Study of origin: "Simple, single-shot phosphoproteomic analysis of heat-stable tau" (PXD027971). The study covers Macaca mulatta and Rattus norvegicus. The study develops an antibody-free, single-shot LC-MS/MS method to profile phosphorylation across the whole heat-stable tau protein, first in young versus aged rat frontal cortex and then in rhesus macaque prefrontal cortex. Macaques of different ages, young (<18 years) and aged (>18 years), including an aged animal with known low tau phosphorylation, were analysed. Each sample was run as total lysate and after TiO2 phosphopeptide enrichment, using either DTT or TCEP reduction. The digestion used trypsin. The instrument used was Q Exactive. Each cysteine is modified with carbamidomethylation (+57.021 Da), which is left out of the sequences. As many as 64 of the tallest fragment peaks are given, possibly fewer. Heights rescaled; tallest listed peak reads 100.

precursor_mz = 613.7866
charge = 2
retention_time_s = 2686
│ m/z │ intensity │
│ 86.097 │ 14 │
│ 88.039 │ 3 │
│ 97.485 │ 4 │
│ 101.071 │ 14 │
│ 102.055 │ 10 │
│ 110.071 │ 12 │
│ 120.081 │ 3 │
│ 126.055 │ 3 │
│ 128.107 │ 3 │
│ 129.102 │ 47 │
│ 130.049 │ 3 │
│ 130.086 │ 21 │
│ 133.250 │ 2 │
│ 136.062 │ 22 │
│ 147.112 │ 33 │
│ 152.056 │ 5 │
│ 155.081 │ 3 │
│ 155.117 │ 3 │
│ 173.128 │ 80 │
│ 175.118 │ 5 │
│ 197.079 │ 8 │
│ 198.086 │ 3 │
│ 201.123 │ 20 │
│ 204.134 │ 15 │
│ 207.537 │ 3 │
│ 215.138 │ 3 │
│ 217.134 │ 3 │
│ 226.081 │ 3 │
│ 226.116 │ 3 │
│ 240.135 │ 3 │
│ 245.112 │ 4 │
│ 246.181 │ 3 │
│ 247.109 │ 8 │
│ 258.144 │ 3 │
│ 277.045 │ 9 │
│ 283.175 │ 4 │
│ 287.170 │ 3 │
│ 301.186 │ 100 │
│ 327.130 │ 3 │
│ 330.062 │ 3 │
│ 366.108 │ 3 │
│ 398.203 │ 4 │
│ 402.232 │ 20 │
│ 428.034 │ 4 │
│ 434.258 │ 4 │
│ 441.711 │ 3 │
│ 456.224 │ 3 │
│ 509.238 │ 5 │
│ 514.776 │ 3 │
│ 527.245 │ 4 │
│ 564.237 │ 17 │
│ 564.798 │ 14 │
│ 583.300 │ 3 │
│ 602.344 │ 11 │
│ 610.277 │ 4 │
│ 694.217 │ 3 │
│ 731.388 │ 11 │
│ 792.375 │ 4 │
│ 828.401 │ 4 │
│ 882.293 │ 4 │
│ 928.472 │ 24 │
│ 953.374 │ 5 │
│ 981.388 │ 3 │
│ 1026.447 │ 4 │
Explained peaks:
y(1)	147.112
y(2)	204.134
y(3)	301.186
y(4)	402.232
y(6)	602.344
y(7)	731.388
y(9)	1026.447
b(2)	201.123
y(1)-H2O	129.102
y(1)-NH3	130.086
y(3)-H2O	283.175
y(9)-H3PO4	928.472
b(4)-H3PO4	398.203
b(5)-H3PO4	527.245
b(8)-H3PO4	828.401
a(2)	173.128
precursor-H3PO4++	564.798
internal PG	155.081
internal LT	215.138
Imm-L/I	86.097
Imm-Q	101.071
Imm-E	102.055
Suggested sequence: TVS(ph)QESLTPGK
Assignment confidence: high, 99%
Other contenders: n/a
PTMs: phosphorylation on S3 | Formula: C48H84N13O22P | Cleavages seen: 7 of 10 | Neutral mass: 1225.559 Da